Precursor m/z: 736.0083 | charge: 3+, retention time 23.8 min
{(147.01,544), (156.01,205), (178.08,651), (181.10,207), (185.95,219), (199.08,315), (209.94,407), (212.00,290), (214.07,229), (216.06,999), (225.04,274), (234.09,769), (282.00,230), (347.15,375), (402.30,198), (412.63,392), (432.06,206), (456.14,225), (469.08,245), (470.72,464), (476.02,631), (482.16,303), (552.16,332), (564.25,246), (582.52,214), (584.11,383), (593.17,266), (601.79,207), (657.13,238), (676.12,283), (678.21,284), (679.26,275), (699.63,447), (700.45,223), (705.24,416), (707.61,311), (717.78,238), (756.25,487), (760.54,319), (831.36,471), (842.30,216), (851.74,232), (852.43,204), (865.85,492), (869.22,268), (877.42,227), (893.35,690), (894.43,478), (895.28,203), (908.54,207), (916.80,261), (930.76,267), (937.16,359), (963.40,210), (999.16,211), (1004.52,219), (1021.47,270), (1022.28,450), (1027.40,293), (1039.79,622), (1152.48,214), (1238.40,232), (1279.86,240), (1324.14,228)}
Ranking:
- [+57.0215]-KTSQLTDHSEETNSDELSK: toss-up
- K[+57.0215]TSQLTDHSEETNSDELSK: long shot
Measured neutral mass: 2205.003 Da
Explained peaks, assuming the first:
147.01	y1
185.95	b1
234.09	y2
347.15	y3
593.17	b10²⁺
657.13	b11²⁺
678.21	y6
707.61	b12²⁺
831.36	b7
865.85	b15²⁺
893.35	y8
894.43	y8 M+1
916.80	y16²⁺
930.76	b16²⁺
1021.47	b18-H2O²⁺
1022.28	y9
1238.40	y11

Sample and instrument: The protein sample was treated with trypsin for digestion. MS2 fragmentation method: HCD. Fragment tolerance: 0.5 m/z.